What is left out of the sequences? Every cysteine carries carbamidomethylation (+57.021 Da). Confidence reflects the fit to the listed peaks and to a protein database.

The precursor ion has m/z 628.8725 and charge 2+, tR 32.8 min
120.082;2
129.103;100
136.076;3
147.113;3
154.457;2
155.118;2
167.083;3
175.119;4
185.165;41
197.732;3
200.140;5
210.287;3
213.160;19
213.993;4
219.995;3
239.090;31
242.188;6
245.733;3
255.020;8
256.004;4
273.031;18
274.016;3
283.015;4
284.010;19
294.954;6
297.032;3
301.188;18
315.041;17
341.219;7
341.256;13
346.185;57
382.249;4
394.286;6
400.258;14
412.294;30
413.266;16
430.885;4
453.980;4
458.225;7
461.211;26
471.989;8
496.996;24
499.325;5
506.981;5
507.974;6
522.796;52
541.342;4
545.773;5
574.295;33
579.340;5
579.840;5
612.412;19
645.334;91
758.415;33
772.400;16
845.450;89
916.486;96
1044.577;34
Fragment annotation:
| m/z | ion |
|---|---|
| 175.119 | y1 |
| 346.185 | y3 |
| 461.211 | y4 |
| 574.295 | y5 |
| 645.334 | y6 |
| 758.415 | y7 |
| 845.450 | y8 |
| 916.486 | y9 |
| 1044.577 | y10 |
| 522.796 | y10 2+ |
| 579.340 | y11 2+ |
| 213.160 | b2 |
| 341.256 | b3 |
| 412.294 | b4 |
| 499.325 | b5 |
| 612.412 | b6 |
| 394.286 | b4-H2O |
| 185.165 | a2 |
| 200.140 | int. KA |
| 242.188 | int. IK |
| 400.258 | int. IKAS |
| 579.840 | y11 2+ iso1 |
Likeliest peptide: VIKASIAIDNGR
Confidence: almost certain
Formula: C54H97N17O17
Precursor error: +4.5 ppm
Matched intensity: 65%
Protein match: Zinc finger CCHC-type and RNA-binding motif-containing protein 1 (ZCRB1, Q8TBF4)
Residues: 80-91
Neutral mass: 1255.730 Da
Order taken from the database: N10-G11

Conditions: The biological source of the sample is Homo sapiens. The peptides result from digestion with trypsin. How were the ions fragmented? By HCD.